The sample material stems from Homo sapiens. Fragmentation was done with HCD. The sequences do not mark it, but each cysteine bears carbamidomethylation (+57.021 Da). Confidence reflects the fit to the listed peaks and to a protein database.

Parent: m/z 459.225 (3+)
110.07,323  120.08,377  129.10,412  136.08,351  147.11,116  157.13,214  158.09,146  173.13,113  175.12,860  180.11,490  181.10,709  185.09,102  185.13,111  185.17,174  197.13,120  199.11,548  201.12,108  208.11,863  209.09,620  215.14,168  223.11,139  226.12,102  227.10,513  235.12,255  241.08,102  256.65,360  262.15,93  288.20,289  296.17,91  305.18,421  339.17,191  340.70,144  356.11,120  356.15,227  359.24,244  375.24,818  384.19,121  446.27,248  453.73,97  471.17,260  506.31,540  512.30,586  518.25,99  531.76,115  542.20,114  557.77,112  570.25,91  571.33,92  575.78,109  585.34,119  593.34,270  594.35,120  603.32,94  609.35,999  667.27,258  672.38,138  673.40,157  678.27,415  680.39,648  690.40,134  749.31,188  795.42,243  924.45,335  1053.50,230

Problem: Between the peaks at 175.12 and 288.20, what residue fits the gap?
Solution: The spacing comes out at 113.08. That corresponds to leucine or isoleucine (L/I), residue mass 113.08.

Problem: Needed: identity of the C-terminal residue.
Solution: The residue is arginine (R).

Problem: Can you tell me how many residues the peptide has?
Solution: A total of 12 residues.

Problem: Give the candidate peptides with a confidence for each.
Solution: QPPEEDAPHSLR (99%)

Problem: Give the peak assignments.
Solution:
175.12: y1
288.20: y2
375.24: y3
512.30: y4
256.65: y4^2
609.35: y5
305.18: y5^2
680.39: y6
340.70: y6^2
795.42: y7
924.45: y8
1053.50: y9
575.78: y10^2
384.19: y10^3
226.12: b2
158.09: y1-NH3
296.17: y5-H2O^2
453.73: y8-H2O^2
518.25: y9-H2O^2
208.11: b2-H2O
209.09: b2-NH3
678.27: b6-H2O
749.31: b7-H2O
173.13: internal-SL-CO
199.11: internal-PE-CO
201.12: internal-SL
227.10: internal-PE
235.12: internal-PH
356.15: internal-PEE
471.17: internal-PEED
110.07: imm. H